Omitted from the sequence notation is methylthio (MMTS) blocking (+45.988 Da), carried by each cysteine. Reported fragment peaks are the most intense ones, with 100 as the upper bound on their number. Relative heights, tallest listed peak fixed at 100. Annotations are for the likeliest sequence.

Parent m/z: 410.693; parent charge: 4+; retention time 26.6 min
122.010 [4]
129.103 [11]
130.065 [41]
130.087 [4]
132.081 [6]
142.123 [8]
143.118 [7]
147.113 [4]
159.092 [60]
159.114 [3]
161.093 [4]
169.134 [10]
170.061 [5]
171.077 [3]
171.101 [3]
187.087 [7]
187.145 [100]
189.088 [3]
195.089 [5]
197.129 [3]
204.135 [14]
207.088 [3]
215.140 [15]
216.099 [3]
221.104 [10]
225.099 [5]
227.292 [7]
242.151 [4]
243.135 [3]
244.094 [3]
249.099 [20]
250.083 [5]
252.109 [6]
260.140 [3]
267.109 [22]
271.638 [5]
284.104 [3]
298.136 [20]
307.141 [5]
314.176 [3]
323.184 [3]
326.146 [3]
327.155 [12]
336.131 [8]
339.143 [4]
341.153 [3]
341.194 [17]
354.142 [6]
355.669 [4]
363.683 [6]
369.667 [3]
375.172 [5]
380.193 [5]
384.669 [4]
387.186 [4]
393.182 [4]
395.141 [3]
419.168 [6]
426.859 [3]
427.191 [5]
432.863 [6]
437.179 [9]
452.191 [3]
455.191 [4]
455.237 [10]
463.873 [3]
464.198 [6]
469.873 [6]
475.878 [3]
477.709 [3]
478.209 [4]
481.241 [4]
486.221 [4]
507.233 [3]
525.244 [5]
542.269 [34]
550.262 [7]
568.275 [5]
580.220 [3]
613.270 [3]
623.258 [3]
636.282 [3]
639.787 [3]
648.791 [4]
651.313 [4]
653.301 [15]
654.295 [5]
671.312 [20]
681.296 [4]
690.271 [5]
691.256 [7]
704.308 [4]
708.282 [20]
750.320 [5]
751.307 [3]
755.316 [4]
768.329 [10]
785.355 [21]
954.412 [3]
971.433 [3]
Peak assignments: 147.113 = y1+, 204.135 = y2+, 341.194 = y3+, 171.101 = y3++, 455.237 = y4+, 542.269 = y5+, 271.638 = y5++, 671.312 = y6+, 785.355 = y7+, 393.182 = y7++, 971.433 = y8+, 486.221 = y8++, 648.791 = y11++, 432.863 = y11+++, 475.878 = y12+++, 215.140 = b2+, 481.241 = b4+, 568.275 = b5+, 129.103 = y1-H2O+, 130.087 = y1-NH3+, 323.184 = y3-H2O+, 525.244 = y5-NH3+, 653.301 = y6-H2O+, 327.155 = y6-H2O++, 768.329 = y7-NH3+, 384.669 = y7-NH3++, 954.412 = y8-NH3+, 477.709 = y8-NH3++, 639.787 = y11-H2O++, 704.308 = y12-H2O++, 197.129 = b2-H2O+, 550.262 = b5-H2O+, 651.313 = b6-H2O+, 187.145 = a2+, 161.093 = internal ST-CO, 171.077 = internal ST-H2O, 189.088 = internal ST, 195.089 = internal HG, 207.088 = internal HS-H2O, 216.099 = internal NE-CO, 225.099 = internal HS, 243.135 = internal IE, 244.094 = internal NE, 249.099 = internal EH-H2O, 252.109 = internal NH, 267.109 = internal EH, 326.146 = internal HST, 336.131 = internal EHS-H2O, 339.143 = internal SNH, 354.142 = internal EHS, 380.193 = internal IEH, 455.191 = internal EHST, 159.092 = immonium W, 478.209 = y8-NH3++ iso1
Possible identities:
1) TIEHSTWNESNHGK (0.99)
Formula: C69H102N22O25; Explained intensity: 65%; Bonds covered: 12 of 13; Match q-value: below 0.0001; Residues whose order the peaks leave open: T1-I2

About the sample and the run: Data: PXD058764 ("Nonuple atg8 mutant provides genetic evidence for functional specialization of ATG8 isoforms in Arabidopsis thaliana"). Sample: Arabidopsis thaliana. Proteins were subjected to digestion with trypsin. Fragmentation by HCD; spectra measured on Orbitrap Exploris 480.